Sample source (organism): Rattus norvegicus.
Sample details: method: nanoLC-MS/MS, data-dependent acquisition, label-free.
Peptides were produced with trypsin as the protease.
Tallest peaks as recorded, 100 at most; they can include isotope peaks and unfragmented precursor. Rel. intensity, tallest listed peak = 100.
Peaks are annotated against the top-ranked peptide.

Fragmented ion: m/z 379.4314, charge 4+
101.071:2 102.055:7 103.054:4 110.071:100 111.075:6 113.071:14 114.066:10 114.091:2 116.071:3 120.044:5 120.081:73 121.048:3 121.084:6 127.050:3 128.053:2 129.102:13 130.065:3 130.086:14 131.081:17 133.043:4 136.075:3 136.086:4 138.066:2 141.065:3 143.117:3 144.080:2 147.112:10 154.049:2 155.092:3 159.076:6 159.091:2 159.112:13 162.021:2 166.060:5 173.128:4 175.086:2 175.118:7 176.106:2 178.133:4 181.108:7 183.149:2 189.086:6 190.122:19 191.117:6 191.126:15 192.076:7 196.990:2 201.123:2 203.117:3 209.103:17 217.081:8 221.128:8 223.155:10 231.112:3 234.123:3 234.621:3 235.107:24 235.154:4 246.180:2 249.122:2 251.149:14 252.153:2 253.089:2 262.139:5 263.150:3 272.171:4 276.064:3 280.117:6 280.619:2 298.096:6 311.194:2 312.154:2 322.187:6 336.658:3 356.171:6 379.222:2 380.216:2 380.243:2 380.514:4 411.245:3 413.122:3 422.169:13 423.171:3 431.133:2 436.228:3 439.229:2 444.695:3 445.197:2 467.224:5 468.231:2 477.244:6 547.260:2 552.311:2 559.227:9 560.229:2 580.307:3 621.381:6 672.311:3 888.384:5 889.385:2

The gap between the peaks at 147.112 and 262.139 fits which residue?
With a residue mass of 115.027, aspartate (D) matches the gap of 115.027.

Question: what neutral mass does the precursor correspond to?
The m/z less the proton mass (1.00728), all multiplied by 4, is 1513.696 Da.

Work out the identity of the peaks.
147.112 is y(1) | 262.139 is y(2) | 422.169 is y(3) | 559.227 is y(4) | 280.117 is y(4)^2+ | 672.311 is y(5) | 336.658 is y(5)^2+ | 888.384 is y(7) | 444.695 is y(7)^2+ | 159.076 is b(2) | 129.102 is y(1)-H2O | 130.086 is y(1)-NH3 | 141.065 is b(2)-H2O | 131.081 is a(2) | 173.128 is int. LS-CO | 181.108 is int. AH-CO | 189.086 is int. SE-CO | 201.123 is int. LS | 209.103 is int. AH | 217.081 is int. SE | 221.128 is int. TF-CO | 223.155 is int. HL-CO | 231.112 is int. TF-H2O | 249.122 is int. TF | 251.149 is int. HL | 276.064 is int. C[Carbamidomethyl]D | 298.096 is int. HC[Carbamidomethyl] | 322.187 is int. AHL | 356.171 is int. FAH | 413.122 is int. HC[Carbamidomethyl]D | 467.224 is int. HLSE | 102.055 is imm. E | 110.071 is imm. H | 120.081 is imm. F | 133.043 is imm. C(cam) | 111.075 is imm. H 13C | 121.084 is imm. F 13C | 252.153 is int. HL 13C | 280.619 is y(4)^2+ 13C | 423.171 is y(3) 13C | 445.197 is y(7)^2+ 13C | 468.231 is int. HLSE 13C | 560.229 is y(4) 13C | 889.385 is y(7) 13C

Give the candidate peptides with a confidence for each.
GTFAHLSELHC[Carbamidomethyl]DK
Probability correct: 99%
Next best: none found

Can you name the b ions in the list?
b2.

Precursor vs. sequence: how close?
The mass error is -1.2 ppm, as the calculated m/z is 379.4319.

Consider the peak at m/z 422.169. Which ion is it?
The signal at m/z 422.169 is annotated y(3): the last 3 residues (CDK), charge 1+.